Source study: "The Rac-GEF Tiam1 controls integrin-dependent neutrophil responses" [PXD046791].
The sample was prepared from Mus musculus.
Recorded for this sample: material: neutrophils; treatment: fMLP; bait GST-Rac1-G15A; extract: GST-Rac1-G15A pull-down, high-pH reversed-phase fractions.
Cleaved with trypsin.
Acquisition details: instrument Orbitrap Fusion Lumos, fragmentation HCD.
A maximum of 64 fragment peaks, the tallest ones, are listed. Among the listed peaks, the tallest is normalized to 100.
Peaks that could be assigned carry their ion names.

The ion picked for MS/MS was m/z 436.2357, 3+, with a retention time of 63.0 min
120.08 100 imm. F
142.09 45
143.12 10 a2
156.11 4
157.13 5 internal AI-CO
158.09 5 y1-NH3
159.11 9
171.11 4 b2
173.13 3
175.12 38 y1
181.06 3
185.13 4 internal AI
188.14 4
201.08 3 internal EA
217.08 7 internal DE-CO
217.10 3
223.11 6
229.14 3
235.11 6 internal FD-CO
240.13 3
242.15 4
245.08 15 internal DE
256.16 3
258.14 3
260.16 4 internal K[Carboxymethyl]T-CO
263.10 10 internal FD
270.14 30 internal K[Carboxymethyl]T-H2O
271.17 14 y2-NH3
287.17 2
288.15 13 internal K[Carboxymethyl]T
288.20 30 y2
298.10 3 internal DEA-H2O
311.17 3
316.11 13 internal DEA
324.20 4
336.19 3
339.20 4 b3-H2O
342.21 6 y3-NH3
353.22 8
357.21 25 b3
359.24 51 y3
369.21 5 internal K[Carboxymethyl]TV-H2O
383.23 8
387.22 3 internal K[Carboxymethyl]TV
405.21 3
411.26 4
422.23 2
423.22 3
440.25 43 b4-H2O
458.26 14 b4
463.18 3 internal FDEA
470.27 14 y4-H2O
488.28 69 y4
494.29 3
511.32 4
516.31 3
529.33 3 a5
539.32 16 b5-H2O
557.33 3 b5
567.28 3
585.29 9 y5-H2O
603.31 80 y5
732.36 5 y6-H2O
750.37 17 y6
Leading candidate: GLK[Carboxymethyl]TVFDEAIR 0.75
Observed mass: 1305.685 Da